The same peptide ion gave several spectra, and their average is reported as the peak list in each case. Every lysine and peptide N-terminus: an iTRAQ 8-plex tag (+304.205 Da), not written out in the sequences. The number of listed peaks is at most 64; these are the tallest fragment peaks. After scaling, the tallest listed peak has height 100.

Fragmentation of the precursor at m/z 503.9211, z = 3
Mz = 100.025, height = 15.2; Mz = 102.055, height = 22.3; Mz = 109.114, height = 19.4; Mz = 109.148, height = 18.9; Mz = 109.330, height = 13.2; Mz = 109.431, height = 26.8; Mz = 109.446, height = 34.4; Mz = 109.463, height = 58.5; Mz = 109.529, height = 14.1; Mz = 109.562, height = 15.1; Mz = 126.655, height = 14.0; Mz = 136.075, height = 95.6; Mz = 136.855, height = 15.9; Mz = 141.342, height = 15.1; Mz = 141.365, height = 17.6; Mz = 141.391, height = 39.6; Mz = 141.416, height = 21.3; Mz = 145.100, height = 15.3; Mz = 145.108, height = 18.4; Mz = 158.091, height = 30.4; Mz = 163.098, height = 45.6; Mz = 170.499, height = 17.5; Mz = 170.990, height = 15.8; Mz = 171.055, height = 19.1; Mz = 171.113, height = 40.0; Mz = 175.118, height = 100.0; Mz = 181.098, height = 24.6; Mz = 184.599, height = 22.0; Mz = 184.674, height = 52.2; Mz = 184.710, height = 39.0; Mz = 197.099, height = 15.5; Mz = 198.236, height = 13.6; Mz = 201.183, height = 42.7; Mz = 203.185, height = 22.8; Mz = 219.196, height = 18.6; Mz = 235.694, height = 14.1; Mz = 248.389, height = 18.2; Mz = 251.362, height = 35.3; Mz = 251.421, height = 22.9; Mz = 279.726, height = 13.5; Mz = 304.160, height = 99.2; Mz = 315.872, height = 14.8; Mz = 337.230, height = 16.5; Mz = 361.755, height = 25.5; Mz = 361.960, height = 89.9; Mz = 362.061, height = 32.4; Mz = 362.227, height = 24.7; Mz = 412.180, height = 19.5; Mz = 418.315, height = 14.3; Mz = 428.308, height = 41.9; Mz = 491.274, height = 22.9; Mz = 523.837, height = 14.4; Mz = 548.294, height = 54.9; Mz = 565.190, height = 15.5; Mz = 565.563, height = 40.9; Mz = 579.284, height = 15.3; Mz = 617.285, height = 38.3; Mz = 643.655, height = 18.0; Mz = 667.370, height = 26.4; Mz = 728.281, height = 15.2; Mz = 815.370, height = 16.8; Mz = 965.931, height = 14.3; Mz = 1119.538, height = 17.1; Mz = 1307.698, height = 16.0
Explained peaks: y1 at 175.118 | y2 at 304.160 | y5 at 617.285 | b1 at 362.227 | b2 at 491.274 | b3 at 548.294 | y1-NH3 at 158.091 | imm. E at 102.055
Match: GEGFPTPTDER
Estimated confidence: 0.99
Calculated monoisotopic mass: 1508.7414 Da
Bonds covered: 6 of 10
Protein: Peptide methionine sulfoxide reductase B2, chloroplastic (MSRB2, Q9C5C8)
Protein positions: 175-185
Species: Arabidopsis thaliana
Order taken from the database: F4-T6, P7-D9

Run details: The sample analysed here came from Arabidopsis thaliana. Fragmentation: HCD.